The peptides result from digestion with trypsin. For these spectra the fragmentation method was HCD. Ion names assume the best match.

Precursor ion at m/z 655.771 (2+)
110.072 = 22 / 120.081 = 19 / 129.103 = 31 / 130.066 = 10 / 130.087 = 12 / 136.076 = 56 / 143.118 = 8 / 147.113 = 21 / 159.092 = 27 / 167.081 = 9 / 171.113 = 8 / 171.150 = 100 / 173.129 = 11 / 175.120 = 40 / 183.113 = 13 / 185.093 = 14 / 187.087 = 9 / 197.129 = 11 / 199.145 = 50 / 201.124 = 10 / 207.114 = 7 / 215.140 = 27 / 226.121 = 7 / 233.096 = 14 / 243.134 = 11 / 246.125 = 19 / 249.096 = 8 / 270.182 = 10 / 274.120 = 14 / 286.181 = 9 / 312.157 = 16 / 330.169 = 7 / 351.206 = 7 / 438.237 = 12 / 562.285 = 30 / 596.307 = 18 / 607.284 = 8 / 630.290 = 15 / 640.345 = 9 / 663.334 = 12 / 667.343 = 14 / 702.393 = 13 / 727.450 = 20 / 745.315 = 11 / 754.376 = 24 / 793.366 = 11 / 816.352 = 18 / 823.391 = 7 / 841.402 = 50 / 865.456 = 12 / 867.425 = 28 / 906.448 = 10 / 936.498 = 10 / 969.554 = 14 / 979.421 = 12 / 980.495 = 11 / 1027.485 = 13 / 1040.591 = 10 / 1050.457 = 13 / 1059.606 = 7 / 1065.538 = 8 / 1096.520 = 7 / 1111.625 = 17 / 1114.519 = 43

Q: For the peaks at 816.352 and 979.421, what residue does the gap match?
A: The gap is 163.069, which matches tyrosine (Y), residue mass 163.063.

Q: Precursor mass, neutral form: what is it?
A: Taking the proton mass 1.00728 off the m/z and then multiplying by 2 gives 1309.527 Da.

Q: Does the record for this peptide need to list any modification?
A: No, nothing to report.

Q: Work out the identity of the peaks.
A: 175.12 y1 | 630.29 y4 | 745.32 y5 | 816.35 y6 | 979.42 y7 | 1050.46 y8 | 233.10 a2 | 136.08 imm. Y

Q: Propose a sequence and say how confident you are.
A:
1) EMAYADYYER (prob. 0.99)
Probable co-eluting peptide: VVAAGANPIQITR, 2+, precursor 655.38. Ions: 199.15 b2 | 270.18 b3 | 727.45 y6 | 969.55 y9 | 1040.59 y10 | 1111.63 y11